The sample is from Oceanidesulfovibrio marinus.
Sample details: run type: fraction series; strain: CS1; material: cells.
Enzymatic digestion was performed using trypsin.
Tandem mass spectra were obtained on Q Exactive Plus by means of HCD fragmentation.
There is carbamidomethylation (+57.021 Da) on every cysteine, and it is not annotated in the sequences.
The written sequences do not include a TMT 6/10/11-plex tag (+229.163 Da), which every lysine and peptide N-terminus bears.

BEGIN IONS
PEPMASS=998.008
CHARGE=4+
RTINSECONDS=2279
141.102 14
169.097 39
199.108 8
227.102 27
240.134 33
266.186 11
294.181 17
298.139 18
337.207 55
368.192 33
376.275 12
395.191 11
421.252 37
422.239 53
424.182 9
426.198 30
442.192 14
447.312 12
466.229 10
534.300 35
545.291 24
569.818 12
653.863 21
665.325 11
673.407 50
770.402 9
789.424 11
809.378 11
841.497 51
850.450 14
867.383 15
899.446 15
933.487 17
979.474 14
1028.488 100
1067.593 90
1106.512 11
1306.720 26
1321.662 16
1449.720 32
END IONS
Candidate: WEPGAEEPPVQPAAQPESQPAEQPAAPEPAPEAK
Assignment confidence: 0.90
Other contenders: -
Modified residues: only the fixed ones | Elemental formula: C172[13C]8H272N42[15N]2O58 | Theoretical neutral mass: 3987.9896 Da | Intensity explained: 88% | Protein's organism: Oceanidesulfovibrio marinus | Residues the ladder does not order: W1-E2, P3-A5, P8-V10, P12-Q23, P24-A25, P27-E28, P29-A30, P31-E32
Annotation:
internal PA-CO	141.10
internal PA	169.10
internal EP-CO	199.11
internal EP	227.10
internal PAA	240.13
internal PPV	294.18
internal PAE	298.14
y4++	337.21
internal QPAA	368.19
y1	376.28
internal APEP	395.19
y6++	421.25
internal PPVQ	422.24
internal AQPE	426.20
internal QPES	442.19
y2	447.31
internal PAAPE	466.23
y8++	534.30
b2	545.29
y9++	569.82
y11++	653.86
y4	673.41
b5	770.40
y6	841.50
b6	899.45
b7	1028.49
y8	1067.59
y11	1306.72
b10	1321.66
b11	1449.72